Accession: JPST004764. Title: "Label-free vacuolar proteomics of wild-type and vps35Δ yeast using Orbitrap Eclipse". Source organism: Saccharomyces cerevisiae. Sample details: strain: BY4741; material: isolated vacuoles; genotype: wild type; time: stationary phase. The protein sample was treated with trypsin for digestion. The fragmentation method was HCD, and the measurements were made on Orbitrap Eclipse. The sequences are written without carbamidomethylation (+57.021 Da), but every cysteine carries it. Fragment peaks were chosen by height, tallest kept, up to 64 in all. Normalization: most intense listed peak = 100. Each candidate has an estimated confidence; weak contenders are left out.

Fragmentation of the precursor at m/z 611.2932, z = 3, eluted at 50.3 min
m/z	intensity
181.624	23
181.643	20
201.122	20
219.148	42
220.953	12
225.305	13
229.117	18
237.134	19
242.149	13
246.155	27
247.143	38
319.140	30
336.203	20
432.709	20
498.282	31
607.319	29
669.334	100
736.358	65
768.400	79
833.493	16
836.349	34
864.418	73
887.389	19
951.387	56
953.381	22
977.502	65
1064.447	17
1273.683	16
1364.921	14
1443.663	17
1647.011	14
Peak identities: 237.13 b2, 319.14 y2, 336.20 b3, 669.33 b6, 768.40 b7, 887.39 y8-CH4SO, 951.39 y8
Plausible peptides:
1. HVVFGEVLDGM[+15.9949]DVVHY (confidence 0.90)
Elemental formula: C83H122N20O25S | Bond coverage: 6 of 15 | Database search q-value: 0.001 | From protein: Peptidyl-prolyl cis-trans isomerase D (CPR5, P35176) | Residues: 157-172 | Species: Saccharomyces cerevisiae | Measured neutral mass: 1830.858 Da | Peptide ends: one end was not made by the enzyme | Order not shown by the fragments: H1-V2, F4-E6, D9-V14, H15-Y16